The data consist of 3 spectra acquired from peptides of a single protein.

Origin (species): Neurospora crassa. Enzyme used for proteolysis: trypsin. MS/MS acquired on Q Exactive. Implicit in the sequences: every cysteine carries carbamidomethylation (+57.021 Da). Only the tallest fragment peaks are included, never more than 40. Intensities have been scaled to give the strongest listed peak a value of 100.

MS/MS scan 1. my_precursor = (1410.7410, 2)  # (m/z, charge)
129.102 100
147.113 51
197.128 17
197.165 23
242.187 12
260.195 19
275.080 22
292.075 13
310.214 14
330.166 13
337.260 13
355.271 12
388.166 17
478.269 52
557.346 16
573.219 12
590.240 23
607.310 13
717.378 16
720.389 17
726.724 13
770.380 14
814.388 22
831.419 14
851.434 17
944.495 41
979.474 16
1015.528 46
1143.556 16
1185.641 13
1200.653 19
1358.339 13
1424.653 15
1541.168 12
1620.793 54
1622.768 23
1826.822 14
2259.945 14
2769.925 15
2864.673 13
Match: KIIAMCNIAGKPVICATQMLESMIK - near certain, 99%
Fragment ions: {"y1": 147.11, "y2": 260.20, "y4": 478.27, "y5": 607.31, "y6": 720.39, "y7": 851.43, "y14": 1620.79, "b2": 242.19, "b3": 355.27, "b5": 557.35, "b6": 717.38, "b7": 831.42, "b8": 944.50, "b9": 1015.53, "b11": 1200.65, "y1-H2O": 129.10, "b3-H2O": 337.26, "b7-NH3": 814.39, "int(PV)": 197.13, "int(CN)": 275.08, "int(MC)": 292.08, "int(PVI)": 310.21, "int(LES)": 330.17, "int(CNI)": 388.17}

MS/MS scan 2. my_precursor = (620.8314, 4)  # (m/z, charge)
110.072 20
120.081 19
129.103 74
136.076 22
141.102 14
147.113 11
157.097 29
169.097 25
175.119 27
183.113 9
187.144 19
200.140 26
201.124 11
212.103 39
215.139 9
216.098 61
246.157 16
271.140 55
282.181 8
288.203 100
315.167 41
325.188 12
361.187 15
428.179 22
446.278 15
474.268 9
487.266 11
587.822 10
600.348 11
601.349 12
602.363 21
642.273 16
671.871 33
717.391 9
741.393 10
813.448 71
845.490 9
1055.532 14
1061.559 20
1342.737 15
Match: GVNLPNTDVDLPALSEKDKADLR - near certain, 99%
Fragment ions: {"y1": 175.12, "y2": 288.20, "y4": 474.27, "y5": 602.36, "y6": 717.39, "y7": 845.49, "y9": 1061.56, "y10^2": 587.82, "y12": 1342.74, "y12^2": 671.87, "b2": 157.10, "b3": 271.14, "a2": 129.10, "int(PA-CO)": 141.10, "int(PA)": 169.10, "int(LS-H2O)": 183.11, "int(KA)": 200.14, "int(LS)": 201.12, "int(PN)": 212.10, "int(NT)": 216.10, "int(LPA)": 282.18, "int(DKA)": 315.17, "int(NLP)": 325.19, "int(PNTD)": 428.18, "int(PNTDVD)": 642.27}

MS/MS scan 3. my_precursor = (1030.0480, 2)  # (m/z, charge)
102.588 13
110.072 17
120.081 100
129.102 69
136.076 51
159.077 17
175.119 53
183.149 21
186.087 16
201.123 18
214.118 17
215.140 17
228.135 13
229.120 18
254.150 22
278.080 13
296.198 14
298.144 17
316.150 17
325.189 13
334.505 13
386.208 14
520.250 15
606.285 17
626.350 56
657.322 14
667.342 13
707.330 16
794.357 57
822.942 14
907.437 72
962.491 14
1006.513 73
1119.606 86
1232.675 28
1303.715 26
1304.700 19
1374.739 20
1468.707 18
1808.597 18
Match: ASLDLNAAAILVLSTSGESAR - very likely, 90%
Fragment ions: {"y1": 175.12, "y6": 606.29, "y7": 707.33, "y8": 794.36, "y9": 907.44, "y10": 1006.51, "y11": 1119.61, "y12": 1232.68, "y13": 1303.72, "y14": 1374.74, "b2": 159.08, "b3-H2O": 254.15, "b7-H2O": 667.34, "int(NA)": 186.09, "int(SL)": 201.12, "int(AAA)": 214.12, "int(LN)": 228.14, "int(SLD)": 316.15}

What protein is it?
Pyruvate kinase (ace-8, Q7RVA8).

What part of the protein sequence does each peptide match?
GVNLPNTDVDLPALSEKDKADLR (191-213), KIIAMCNIAGKPVICATQMLESMIK (295-319), ASLDLNAAAILVLSTSGESAR (402-422).

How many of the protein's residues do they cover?
The coverage comes to 69 of 527 residues, or 13%.